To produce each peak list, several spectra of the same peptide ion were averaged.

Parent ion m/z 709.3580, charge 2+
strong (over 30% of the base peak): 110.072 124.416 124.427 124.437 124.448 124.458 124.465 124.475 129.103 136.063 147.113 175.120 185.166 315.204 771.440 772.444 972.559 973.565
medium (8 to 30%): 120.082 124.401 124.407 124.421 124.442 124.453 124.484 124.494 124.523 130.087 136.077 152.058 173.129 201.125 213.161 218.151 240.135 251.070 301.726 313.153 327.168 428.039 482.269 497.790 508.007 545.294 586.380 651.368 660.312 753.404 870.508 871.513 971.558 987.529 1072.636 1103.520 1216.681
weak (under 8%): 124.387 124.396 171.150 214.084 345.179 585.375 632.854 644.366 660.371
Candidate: LVGSSH(ph)LLTDPAK
Conf.: 90%
Molecular formula: C59H101N16O22P; Monoisotopic mass: 1416.7014 Da; Cleavages seen: 5 of 12; Protein: Quinone-dependent D-lactate dehydrogenase (dld, P06149); Order not shown by the fragments: L1-V2, G3-L7, L8-D10
Fragment matches: y3 (315.204) | y1-H2O (129.103) | y1 (147.113) | a2 (185.166) | H immonium (110.072) | y1-NH3 (130.087) | y2-NH3 (201.125) | b2 (213.161) | b10 (1103.520) | y2 (218.151) | y6 (644.366) | prec-H3PO4++ (660.371)

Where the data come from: The biological material was derived from Escherichia coli. MS2 fragmentation method: HCD.